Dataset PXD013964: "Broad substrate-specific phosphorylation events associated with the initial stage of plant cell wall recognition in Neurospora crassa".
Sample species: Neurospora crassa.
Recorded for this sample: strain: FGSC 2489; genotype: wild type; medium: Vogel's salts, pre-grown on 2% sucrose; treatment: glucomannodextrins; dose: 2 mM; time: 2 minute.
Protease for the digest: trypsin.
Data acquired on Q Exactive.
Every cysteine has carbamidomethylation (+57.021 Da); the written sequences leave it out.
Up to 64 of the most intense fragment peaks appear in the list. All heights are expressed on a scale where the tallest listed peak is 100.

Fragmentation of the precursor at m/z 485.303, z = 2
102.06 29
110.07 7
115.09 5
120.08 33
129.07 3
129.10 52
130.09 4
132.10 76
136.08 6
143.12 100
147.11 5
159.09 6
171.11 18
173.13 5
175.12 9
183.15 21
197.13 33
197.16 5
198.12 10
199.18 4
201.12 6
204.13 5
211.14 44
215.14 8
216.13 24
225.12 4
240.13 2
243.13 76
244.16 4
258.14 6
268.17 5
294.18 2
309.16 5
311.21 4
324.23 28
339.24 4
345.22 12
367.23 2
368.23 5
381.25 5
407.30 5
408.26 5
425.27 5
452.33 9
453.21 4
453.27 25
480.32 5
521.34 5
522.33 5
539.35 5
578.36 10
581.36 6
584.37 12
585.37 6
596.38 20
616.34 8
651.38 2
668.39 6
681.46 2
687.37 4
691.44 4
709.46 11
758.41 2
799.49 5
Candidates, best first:
* GLSKPLLEL, probability 99%
Mods: none; Monoisotopic mass: 968.5906 Da; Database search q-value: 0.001; Protein's organism: Neurospora crassa; Neutral mass: 968.591 Da; Specificity: one end was not made by the enzyme; Order taken from the database: G1-L2, P5-L6
Explained peaks: 102.06: immonium E | 132.10: y1 | 143.12: a2 | 171.11: b2 | 173.13: internal LS-CO | 183.15: internal PL-CO | 198.12: internal SK-H2O | 201.12: internal LS | 211.14: internal PL | 216.13: internal SK | 240.13: b3-H2O | 243.13: y2-H2O | 258.14: b3 | 324.23: internal PLL | 339.24: internal KPL | 368.23: b4-H2O | 452.33: internal KPLL | 453.27: internal PLLE | 578.36: b6-H2O | 584.37: y5 | 596.38: b6 | 681.46: a7 | 691.44: b7-H2O | 709.46: b7 | 799.49: y7